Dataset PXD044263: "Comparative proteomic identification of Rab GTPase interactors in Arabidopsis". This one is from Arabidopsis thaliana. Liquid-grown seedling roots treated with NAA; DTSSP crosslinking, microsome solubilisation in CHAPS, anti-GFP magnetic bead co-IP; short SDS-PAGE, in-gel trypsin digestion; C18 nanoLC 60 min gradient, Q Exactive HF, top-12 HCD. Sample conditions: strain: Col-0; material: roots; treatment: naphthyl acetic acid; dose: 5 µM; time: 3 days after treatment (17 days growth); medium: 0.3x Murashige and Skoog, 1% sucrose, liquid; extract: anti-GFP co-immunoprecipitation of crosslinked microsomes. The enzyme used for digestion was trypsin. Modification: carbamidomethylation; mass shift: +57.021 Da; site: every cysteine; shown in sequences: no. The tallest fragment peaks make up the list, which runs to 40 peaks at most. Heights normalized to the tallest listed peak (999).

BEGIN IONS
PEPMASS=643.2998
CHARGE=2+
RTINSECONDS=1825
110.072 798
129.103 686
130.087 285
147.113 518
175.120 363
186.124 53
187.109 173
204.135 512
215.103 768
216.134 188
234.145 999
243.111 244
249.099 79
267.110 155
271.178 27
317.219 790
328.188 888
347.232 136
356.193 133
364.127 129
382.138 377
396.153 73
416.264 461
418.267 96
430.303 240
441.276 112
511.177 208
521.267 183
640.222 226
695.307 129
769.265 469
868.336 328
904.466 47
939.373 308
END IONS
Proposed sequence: DEHEEEVAISK [confident]
Monoisotopic mass: 1284.5834 Da | Matched intensity: 56% | Backbone bonds with an ion: 9 of 10 | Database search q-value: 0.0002 | Precursor neutral mass: 1284.585 Da
Peak assignments: 147.113 y(1); 234.145 y(2); 347.232 y(3); 418.267 y(4); 904.466 y(8); 521.267 y(9) 2+; 382.138 b(3); 511.177 b(4); 640.222 b(5); 769.265 b(6); 868.336 b(7); 939.373 b(8); 129.103 y(1)-H2O; 130.087 y(1)-NH3; 216.134 y(2)-H2O; 364.127 b(3)-H2O; 249.099 int EH-H2O; 267.110 int EH; 396.153 int EHE; 110.072 Imm-H